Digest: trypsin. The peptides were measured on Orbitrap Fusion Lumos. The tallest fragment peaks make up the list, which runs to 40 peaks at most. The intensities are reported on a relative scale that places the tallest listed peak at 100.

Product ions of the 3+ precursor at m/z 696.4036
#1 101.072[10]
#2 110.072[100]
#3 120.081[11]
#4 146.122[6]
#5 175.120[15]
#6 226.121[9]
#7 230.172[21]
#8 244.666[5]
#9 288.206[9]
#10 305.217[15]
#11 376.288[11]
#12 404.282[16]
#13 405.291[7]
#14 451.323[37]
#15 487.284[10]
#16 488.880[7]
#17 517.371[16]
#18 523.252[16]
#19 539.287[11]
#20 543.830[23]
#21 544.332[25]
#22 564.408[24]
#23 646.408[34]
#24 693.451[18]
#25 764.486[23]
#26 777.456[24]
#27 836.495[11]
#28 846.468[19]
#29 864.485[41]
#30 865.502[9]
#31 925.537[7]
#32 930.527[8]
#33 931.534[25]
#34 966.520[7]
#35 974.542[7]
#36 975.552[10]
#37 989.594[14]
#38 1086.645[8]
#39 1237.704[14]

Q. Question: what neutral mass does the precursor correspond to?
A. 2086.189 Da [(m/z − 1.00728) × 3].

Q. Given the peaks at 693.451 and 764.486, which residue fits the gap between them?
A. Observed difference: 71.035. Matching residue: alanine (A). Residue mass: 71.037.

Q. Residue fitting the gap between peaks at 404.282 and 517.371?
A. Gap of 113.089 observed, consistent with residue mass 113.084 for leucine or isoleucine (L/I).

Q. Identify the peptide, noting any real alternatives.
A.
1. [TMTpro]-VLEMSHPPQAELK[TMTpro] (99%)

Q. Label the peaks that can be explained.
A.
110.072  immonium H
864.485  b5
451.323  y1
646.408  b3
544.332  y7(2+)+i
777.456  b4
564.408  y2
764.486  y4
543.830  y7(2+)
846.468  b5-18
693.451  y3
523.252  internal PPQAE
404.282  b1
517.371  b2
305.217  intact tag
989.594  y6
376.288  a1
836.495  a5
539.287  internal PQAEL
101.072  immonium Q
226.121  internal PQ
1086.645  y7